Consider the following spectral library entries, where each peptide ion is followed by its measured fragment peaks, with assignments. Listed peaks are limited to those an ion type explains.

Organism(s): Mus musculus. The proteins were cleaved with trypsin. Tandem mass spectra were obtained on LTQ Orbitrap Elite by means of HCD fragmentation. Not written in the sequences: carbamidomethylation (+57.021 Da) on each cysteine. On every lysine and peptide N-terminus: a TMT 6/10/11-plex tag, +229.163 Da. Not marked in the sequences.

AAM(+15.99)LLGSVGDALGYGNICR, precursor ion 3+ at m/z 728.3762
136.075 / 212 [immonium Y]; 175.119 / 166 [y(1)]; 230.170 / 1000 [cleaved tag]; 301.207 / 185 [b(1)]; 318.123 / 149 [y(2)-NH3]; 372.246 / 214 [b(2)]
455.282 / 145 [b(3)-CH4SO]; 519.282 / 461 [b(3)]; 619.295 / 142 [y(5)]; 632.367 / 610 [b(4)]; 638.811 / 97 [y(12)-H2O++]; 681.451 / 102 [b(5)-CH4SO]
745.455 / 174 [b(5)]; 782.360 / 117 [y(6)]; 802.467 / 231 [b(6)]; 839.385 / 625 [y(7)]; 871.487 / 271 [b(7)-H2O]; 889.492 / 195 [b(7)]
952.474 / 224 [y(8)]; 1023.515 / 112 [y(9)]; 1138.535 / 97 [y(10)]; 1195.552 / 142 [y(11)]
ID confidence: 0.99